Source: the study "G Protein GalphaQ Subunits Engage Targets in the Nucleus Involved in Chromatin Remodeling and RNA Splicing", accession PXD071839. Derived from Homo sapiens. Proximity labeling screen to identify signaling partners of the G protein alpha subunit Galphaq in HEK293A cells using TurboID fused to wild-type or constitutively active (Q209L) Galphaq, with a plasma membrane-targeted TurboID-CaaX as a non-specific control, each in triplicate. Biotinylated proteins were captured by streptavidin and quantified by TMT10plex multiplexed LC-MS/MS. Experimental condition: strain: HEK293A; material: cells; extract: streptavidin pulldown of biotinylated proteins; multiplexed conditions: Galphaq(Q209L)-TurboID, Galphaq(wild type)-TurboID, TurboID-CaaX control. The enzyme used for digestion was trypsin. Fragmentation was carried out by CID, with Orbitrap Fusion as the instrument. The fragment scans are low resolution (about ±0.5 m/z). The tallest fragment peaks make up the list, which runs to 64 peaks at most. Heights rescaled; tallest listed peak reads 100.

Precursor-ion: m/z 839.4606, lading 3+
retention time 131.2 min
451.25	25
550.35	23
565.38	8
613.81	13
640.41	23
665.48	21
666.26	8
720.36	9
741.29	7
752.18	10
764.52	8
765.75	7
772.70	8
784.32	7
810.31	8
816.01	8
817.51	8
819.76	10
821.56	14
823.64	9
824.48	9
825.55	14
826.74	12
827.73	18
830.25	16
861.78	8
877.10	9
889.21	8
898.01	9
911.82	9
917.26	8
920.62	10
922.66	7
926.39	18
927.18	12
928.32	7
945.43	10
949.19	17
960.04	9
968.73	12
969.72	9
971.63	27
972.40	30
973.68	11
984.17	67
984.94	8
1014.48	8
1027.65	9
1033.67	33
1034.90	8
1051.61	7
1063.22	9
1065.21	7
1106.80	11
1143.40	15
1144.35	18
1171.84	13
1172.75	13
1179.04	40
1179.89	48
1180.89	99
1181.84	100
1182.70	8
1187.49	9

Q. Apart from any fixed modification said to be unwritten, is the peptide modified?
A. Yes, specifically a TMTpro tag on the N-terminus, a TMTpro tag on K9 and a TMTpro tag on K13.

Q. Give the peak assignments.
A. 451.25 y1 +K(+304.21); 550.35 y2 +V; 665.48 y3 +D; 752.18 y7++; 1027.65 y11++; 1063.22 y12++ +A; 720.36 b4; 1014.48 b6 +MY; 984.17 b11++; 1033.67 b12++ +V

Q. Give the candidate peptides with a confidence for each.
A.
#1 (+304.21)-SAWAMYFEK(+304.21)EDVK(+304.21) (99%)

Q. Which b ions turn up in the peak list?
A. b4, b6, b11 and b12.

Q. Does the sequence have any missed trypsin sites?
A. 1, located after K9.